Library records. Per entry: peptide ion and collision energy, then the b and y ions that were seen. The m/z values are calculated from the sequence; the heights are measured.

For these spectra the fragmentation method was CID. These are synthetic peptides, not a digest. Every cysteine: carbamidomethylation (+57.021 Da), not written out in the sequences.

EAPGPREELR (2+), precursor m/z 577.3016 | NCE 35
175.119 | 70 <y1>
201.087 | 20 <b2>
288.203 | 210 <y2>
304.661 | 10 <b6++>
369.182 | 20 <b7++>
400.225 | 40 <y6++>
417.246 | 80 <y3>
428.735 | 10 <y7++>
433.704 | 20 <b8++>
452.214 | 30 <b5>
477.262 | 470 <y8++>
490.246 | 20 <b9++>
512.780 | 999 <y9++>
546.288 | 110 <y4>
608.315 | 20 <b6>
737.358 | 70 <b7>
856.464 | 20 <y7>
866.400 | 210 <b8>
953.516 | 30 <y8>
979.484 | 80 <b9>
1024.553 | 30 <y9>

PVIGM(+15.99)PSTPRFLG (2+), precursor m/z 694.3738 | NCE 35
197.128 | 20 <b2>
310.213 | 70 <b3>
367.234 | 30 <b4>
492.293 | 20 <y4>
511.260 | 30 <y9++>
514.269 | 210 <b5>
526.781 | 30 <b10++>
539.771 | 40 <y10++>
589.346 | 300 <y5>
596.313 | 110 <y11++>
600.316 | 90 <b11++>
611.322 | 30 <b6>
645.847 | 40 <y12++>
656.858 | 230 <b12++>
777.425 | 30 <y7>
799.402 | 90 <b8>
874.478 | 999 <y8>
1021.514 | 70 <y9>
1078.535 | 290 <y10>
1191.619 | 190 <y11>

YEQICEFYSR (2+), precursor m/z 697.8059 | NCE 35
262.151 | 140 <y2>
293.113 | 190 <b2>
421.172 | 400 <b3>
425.214 | 310 <y3>
431.182 | 40 <y6++>
487.724 | 10 <y7++>
534.256 | 270 <b4>
551.753 | 390 <y8++>
572.283 | 300 <y4>
616.274 | 30 <y9++>
701.325 | 20 <y5>
823.329 | 100 <b6>
861.356 | 999 <y6>
970.398 | 170 <b7>
974.440 | 500 <y7>
1102.499 | 380 <y8>
1133.461 | 110 <b8>
1220.493 | 40 <b9>
1231.541 | 10 <y9>

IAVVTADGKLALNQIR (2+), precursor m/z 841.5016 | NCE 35
284.197 | 90 <b3>
288.203 | 40 <y2>
383.265 | 50 <b4>
416.262 | 40 <y3>
428.250 | 20 <b9++>
484.313 | 60 <b5>
506.817 | 70 <y9++>
530.305 | 300 <y4>
555.350 | 60 <b6>
564.330 | 40 <y10++>
576.853 | 10 <b12++>
599.849 | 90 <y11++>
633.874 | 40 <b13++>
643.389 | 340 <y5>
650.373 | 370 <y12++>
670.377 | 150 <b7>
697.904 | 50 <b14++>
699.907 | 500 <y13++>
714.426 | 729 <y6>
727.398 | 80 <b8>
749.441 | 330 <y14++>
754.446 | 40 <b15++>
784.960 | 200 <y15++>
827.510 | 869 <y7>
855.493 | 120 <b9>
955.605 | 200 <y8>
968.578 | 330 <b10>
1012.626 | 999 <y9>
1039.615 | 200 <b11>
1127.653 | 639 <y10>
1152.699 | 130 <b12>
1198.690 | 480 <y11>
1266.742 | 40 <b13>
1299.738 | 599 <y12>
1394.800 | 40 <b14>
1398.806 | 170 <y13>
1497.875 | 30 <y14>
1507.884 | 100 <b15>

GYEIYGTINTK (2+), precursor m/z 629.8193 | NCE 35
221.092 | 150 <b2>
248.160 | 40 <y2>
350.135 | 340 <b3>
362.203 | 200 <y3>
398.714 | 30 <y7++>
463.219 | 380 <b4>
475.287 | 170 <y4>
519.777 | 90 <y9++>
576.335 | 170 <y5>
683.304 | 110 <b6>
784.351 | 80 <b7>
796.420 | 999 <y7>
897.435 | 110 <b8>
909.504 | 340 <y8>
1011.478 | 50 <b9>
1038.547 | 120 <y9>
1112.526 | 40 <b10>

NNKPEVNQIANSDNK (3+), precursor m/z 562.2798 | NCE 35
227.624 | 10 <b4++>
229.093 | 40 <b2>
261.156 | 30 <y2>
324.651 | 20 <y6++>
357.188 | 80 <b3>
376.183 | 20 <y3>
381.193 | 60 <y7++>
398.701 | 60 <b7++>
445.222 | 100 <y8++>
454.241 | 130 <b4>
463.215 | 480 <y4>
502.244 | 180 <y9++>
519.272 | 619 <b9++>
554.791 | 10 <b10++>
577.258 | 210 <y5>
583.283 | 20 <b5>
611.812 | 60 <b11++>
648.295 | 999 <y6>
655.328 | 30 <b12++>
664.826 | 130 <y12++>
682.352 | 90 <b6>
712.842 | 50 <b13++>
728.873 | 110 <y13++>
761.379 | 290 <y7>
769.863 | 60 <b14++>
785.895 | 30 <y14++>
796.395 | 50 <b7>
889.437 | 40 <y8>
924.453 | 110 <b8>

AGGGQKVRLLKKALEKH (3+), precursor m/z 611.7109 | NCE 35
490.804 | 30 <b10++>
554.851 | 90 <b11++>
597.336 | 30 <y5>
598.331 | 10 <b7>
618.899 | 30 <b12++>
654.417 | 30 <b13++>
667.935 | 10 <y11++>
710.959 | 110 <b14++>
725.430 | 30 <y6>
731.983 | 10 <y12++>
775.480 | 490 <b15++>
796.012 | 10 <y13++>
839.528 | 999 <b16++>
853.033 | 10 <y15++>
853.525 | 20 <y7>
980.600 | 30 <b10>
1108.695 | 30 <b11>
1236.790 | 10 <b12>

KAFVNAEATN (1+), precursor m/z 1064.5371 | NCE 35
446.276 | 50 <b4>
560.319 | 50 <b5>
619.268 | 30 <y6>
631.356 | 150 <b6>
718.337 | 30 <y7>
760.399 | 460 <b7>
831.436 | 679 <b8>
865.405 | 40 <y8>
932.484 | 999 <b9>
936.442 | 30 <y9>

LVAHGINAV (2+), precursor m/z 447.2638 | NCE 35
189.123 | 160 <y2>
213.160 | 190 <b2>
284.197 | 20 <b3>
303.166 | 180 <y3>
353.206 | 60 <b7++>
388.724 | 999 <b8++>
390.722 | 70 <y8++>
416.250 | 40 <y4>
421.256 | 50 <b4>
473.272 | 20 <y5>
478.277 | 10 <b5>
591.361 | 410 <b6>
610.331 | 30 <y6>
681.368 | 480 <y7>
705.404 | 370 <b7>
776.441 | 789 <b8>
780.436 | 40 <y8>

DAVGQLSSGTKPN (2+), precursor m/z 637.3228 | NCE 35
187.071 | 30 <b2>
230.114 | 430 <y2>
286.140 | 80 <b3>
302.158 | 20 <y6++>
343.161 | 30 <b4>
358.208 | 290 <y3>
402.217 | 20 <y8++>
459.256 | 70 <y4>
466.246 | 20 <y9++>
471.220 | 120 <b5>
494.757 | 160 <y10++>
516.278 | 280 <y5>
522.770 | 70 <b11++>
544.291 | 410 <y11++>
571.296 | 639 <b12++>
579.809 | 130 <y12++>
584.304 | 360 <b6>
603.310 | 450 <y6>
671.336 | 210 <b7>
690.342 | 559 <y7>
758.368 | 140 <b8>
803.426 | 300 <y8>
815.389 | 70 <b9>
916.437 | 360 <b10>
931.484 | 80 <y9>
988.506 | 350 <y10>
1044.532 | 999 <b11>

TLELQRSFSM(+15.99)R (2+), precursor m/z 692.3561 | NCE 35
215.139 | 68 <b2>
322.154 | 34 <y2>
344.182 | 119 <b3>
400.198 | 34 <y6++>
409.186 | 85 <y3>
457.266 | 68 <b4>
464.227 | 51 <y7++>
488.267 | 406 <b8++>
520.769 | 999 <y8++>
556.255 | 85 <y4>
585.324 | 119 <b5>
641.832 | 85 <y10++>
643.287 | 525 <y5>
741.425 | 254 <b6>
828.457 | 85 <b7>
975.526 | 203 <b8>
1062.558 | 102 <b9>
1169.573 | 17 <y9>
1209.593 | 203 <b10>

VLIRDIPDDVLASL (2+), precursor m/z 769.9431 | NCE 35
219.134 | 10 <y2>
290.171 | 50 <y3>
326.244 | 10 <b3>
403.255 | 80 <y4>
404.258 | 10 <b7++>
482.345 | 30 <b4>
502.324 | 30 <y5>
519.285 | 60 <b9++>
568.819 | 230 <b10++>
597.372 | 50 <b5>
617.350 | 30 <y6>
625.361 | 470 <b11++>
660.880 | 999 <b12++>
663.867 | 30 <y12++>
704.396 | 609 <b13++>
710.456 | 769 <b6>
720.409 | 20 <y13++>
732.377 | 30 <y7>
807.509 | 20 <b7>
829.430 | 589 <y8>
922.536 | 50 <b8>
942.514 | 20 <y9>
1037.563 | 110 <b9>
1057.541 | 20 <y10>
1136.631 | 490 <b10>
1213.642 | 20 <y11>
1249.715 | 350 <b11>
1320.752 | 210 <b12>

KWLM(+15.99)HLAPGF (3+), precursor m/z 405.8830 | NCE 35
166.086 | 120 <y1>
223.108 | 20 <y2>
320.160 | 50 <y3>
391.198 | 80 <y4>
394.692 | 10 <y7++>
448.744 | 150 <b7++>
497.271 | 50 <b8++>
525.781 | 999 <b9++>